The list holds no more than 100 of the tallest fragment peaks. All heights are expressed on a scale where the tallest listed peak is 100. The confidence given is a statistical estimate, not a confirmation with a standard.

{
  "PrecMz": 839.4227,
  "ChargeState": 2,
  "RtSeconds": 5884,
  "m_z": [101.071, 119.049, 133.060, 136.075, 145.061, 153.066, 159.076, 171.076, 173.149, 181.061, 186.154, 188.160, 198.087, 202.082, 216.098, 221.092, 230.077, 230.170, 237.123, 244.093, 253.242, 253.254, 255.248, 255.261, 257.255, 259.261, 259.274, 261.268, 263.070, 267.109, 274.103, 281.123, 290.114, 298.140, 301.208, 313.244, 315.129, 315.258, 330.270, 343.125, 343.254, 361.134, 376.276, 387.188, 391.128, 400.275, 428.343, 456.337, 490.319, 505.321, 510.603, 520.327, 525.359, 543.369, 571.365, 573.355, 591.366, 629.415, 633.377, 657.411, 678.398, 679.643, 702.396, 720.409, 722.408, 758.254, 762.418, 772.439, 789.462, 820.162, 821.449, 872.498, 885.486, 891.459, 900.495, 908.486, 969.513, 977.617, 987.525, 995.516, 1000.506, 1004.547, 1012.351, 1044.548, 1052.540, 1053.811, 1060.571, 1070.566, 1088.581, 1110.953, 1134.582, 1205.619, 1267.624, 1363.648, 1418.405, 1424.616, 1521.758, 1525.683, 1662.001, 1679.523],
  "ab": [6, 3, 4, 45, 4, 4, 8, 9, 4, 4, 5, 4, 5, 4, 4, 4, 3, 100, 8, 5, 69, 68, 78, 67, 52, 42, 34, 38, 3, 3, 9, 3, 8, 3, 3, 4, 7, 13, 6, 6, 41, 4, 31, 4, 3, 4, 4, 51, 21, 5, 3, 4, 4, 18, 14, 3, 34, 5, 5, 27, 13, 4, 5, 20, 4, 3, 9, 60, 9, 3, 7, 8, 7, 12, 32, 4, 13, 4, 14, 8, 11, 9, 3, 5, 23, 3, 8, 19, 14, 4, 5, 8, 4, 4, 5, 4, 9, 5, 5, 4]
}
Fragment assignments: 376.276 [y_1 +K[+229.1629]], 505.321 [y_2 +E], 633.377 [y_3 +Q], 762.418 [y_4 +E], 891.459 [y_5 +E], 1004.547 [y_6 +I], 159.076 [b_2 +SA], 274.103 [b_3 +D], 361.134 [b_4 +S], 987.525 [y_6-NH3], 343.125 [b_4-H2O], 101.071 [immonium Q], 230.170 [whole tag]
Peptide call: SADSLAEIEEQEK[+229.1629], 85%; other, 15%
PTMs: a TMT 6/10/11-plex tag on K13; Calculated monoisotopic mass: 1676.8308 Da; Mass error: +0.0 ppm; Backbone bonds with an ion: 9 of 12; Taxon: Mytilus galloprovincialis; Measured neutral mass: 1676.831 Da; Residues whose order the peaks leave open: S1-A2, L5-E7

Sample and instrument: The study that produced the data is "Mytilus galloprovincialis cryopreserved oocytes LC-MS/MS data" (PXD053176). Sampled organism(s): Mytilus galloprovincialis. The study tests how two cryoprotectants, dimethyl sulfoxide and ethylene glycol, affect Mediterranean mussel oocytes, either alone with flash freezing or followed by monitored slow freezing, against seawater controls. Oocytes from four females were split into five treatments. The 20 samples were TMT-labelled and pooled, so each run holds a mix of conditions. Conditions of this sample: material: oocytes; multiplexed conditions: seawater control, DMSO 1.5 M, ethylene glycol 1.5 M, each cryoprotectant with flash freezing or monitored slow freezing; fraction: 3. The peptides come from proteins digested with trypsin. The instrument in this experiment was LTQ Orbitrap Elite.